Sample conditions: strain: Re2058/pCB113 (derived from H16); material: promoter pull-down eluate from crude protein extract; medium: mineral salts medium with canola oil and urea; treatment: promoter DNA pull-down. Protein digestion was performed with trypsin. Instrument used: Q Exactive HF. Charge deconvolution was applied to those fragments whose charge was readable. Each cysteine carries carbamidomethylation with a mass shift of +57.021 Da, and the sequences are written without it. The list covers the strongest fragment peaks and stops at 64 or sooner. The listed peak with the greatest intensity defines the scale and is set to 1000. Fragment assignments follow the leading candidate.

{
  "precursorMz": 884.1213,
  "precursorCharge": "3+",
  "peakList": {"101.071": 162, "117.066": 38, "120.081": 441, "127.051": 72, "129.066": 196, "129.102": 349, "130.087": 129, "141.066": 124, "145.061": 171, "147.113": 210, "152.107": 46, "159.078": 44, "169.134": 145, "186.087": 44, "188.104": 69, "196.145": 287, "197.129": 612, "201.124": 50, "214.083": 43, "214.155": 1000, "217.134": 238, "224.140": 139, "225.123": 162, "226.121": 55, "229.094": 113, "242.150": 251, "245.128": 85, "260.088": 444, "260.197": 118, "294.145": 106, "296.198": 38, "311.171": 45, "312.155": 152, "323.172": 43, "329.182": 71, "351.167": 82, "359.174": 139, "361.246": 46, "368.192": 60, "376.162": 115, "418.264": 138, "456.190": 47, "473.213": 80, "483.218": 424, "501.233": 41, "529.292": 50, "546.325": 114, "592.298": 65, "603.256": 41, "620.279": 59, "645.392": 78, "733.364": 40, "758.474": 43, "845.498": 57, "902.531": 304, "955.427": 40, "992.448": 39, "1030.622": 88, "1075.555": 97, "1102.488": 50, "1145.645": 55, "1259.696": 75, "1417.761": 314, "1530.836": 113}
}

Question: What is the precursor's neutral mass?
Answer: 2649.342 Da, obtained as 3 × (m/z − 1.00728).

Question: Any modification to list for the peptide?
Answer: No, none to report.

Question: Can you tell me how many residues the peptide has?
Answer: 25 residues.

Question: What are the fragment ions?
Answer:
* 147.113 = y1
* 260.197 = y2
* 361.246 = y3
* 418.264 = y4
* 546.325 = y5
* 645.392 = y6
* 758.474 = y7
* 845.498 = y8
* 902.531 = y9
* 1030.622 = y10
* 1145.645 = y11
* 1259.696 = y12
* 1417.761 = y14
* 1530.836 = y15
* 1075.555 = y20(2+)
* 242.150 = b2
* 329.182 = b3
* 501.233 = b5
* 129.102 = y1-H2O
* 130.087 = y1-NH3
* 201.124 = y4-NH3(2+)
* 529.292 = y5-NH3
* 224.140 = b2-H2O
* 225.123 = b2-NH3
* 311.171 = b3-H2O
* 312.155 = b3-NH3
* 368.192 = b4-H2O
* 483.218 = b5-H2O
* 955.427 = b9-H2O
* 1102.488 = b10-H2O
* 101.071 = a1
* 214.155 = a2
* 117.066 = internal-SG-CO
* 127.051 = internal-SG-H2O
* 141.066 = internal-SA-H2O
* 145.061 = internal-SG
* 159.078 = internal-SA
* 186.087 = internal-AN
* 217.134 = internal-PF-CO
* 229.094 = internal-NN
* 245.128 = internal-PF
* 260.088 = internal-SGD
* 376.162 = internal-FNN
* 473.213 = internal-PFNN
* 620.279 = internal-PFNNF
* 733.364 = internal-PFNNFI
* 120.081 = immonium F

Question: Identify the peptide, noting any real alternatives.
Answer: QLSGDPFNNFISANDKGSLVQGTIK
Conf.: 99%